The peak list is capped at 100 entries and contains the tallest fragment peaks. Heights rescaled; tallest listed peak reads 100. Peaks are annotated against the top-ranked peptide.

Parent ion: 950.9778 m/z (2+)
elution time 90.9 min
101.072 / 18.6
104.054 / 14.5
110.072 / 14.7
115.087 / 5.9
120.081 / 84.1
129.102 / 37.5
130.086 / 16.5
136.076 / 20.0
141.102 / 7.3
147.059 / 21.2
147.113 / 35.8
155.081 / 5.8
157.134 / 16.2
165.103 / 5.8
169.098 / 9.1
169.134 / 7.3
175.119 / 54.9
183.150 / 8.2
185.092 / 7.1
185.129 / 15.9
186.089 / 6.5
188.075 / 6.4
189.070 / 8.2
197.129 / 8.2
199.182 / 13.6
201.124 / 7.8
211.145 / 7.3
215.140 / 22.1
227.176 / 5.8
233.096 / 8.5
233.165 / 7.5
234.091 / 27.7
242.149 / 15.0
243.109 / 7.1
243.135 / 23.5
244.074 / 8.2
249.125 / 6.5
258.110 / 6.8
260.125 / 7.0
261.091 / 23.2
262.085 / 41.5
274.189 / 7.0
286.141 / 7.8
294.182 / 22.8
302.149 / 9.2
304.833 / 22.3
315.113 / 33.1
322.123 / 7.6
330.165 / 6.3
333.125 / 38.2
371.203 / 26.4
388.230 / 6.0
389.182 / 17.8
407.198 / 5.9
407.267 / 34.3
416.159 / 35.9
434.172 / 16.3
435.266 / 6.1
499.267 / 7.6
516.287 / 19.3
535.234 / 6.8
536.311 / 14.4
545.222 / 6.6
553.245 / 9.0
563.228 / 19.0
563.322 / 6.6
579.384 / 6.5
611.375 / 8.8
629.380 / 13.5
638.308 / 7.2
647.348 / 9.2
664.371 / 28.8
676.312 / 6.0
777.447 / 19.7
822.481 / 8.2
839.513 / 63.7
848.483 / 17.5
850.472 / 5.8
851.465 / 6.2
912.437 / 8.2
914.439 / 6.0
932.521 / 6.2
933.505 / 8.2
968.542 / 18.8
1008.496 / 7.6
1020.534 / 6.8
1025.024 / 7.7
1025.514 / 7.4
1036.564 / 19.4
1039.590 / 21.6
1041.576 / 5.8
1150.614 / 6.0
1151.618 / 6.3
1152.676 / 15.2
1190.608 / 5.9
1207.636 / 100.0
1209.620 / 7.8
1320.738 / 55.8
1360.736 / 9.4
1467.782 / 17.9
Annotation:
- 147.11: y1
- 294.18: y2
- 407.27: y3
- 536.31: y4
- 664.37: y5
- 777.45: y6
- 848.48: y7
- 1036.56: y9
- 1150.61: y10
- 1207.64: y11
- 1320.74: y12
- 1467.78: y13
- 262.09: b2
- 333.13: b3
- 434.17: b4
- 129.10: y1-H2O
- 130.09: y1-NH3
- 647.35: y5-NH3
- 932.52: y8-NH3
- 1190.61: y11-NH3
- 244.07: b2-H2O
- 315.11: b3-H2O
- 416.16: b4-H2O
- 563.23: b5-H2O
- 676.31: b6-H2O
- 147.06: a1
- 234.09: a2
- 157.13: AI-CO internal
- 185.13: AI internal
- 215.14: EL-CO internal
- 242.15: IQ internal
- 243.14: EL internal
- 249.13: TF internal
- 258.11: QE internal
- 260.13: SAT internal
- 101.07: immonium Q
- 104.05: immonium M
- 120.08: immonium F
- 1151.62: y10 M+1
Hits: {"[+43.0058]-MSATFIGNSTAIQELFK": "99%"}
Chemical formula: C84H133N21O27S
Intensity explained: 58%
Cleavages seen: 14 of 16
Observed mass: 1899.941 Da
Order taken from the database: M1-S2, S9-T10

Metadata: The sample was obtained from Homo sapiens. Protease: trypsin. The experiment used HCD for fragmentation.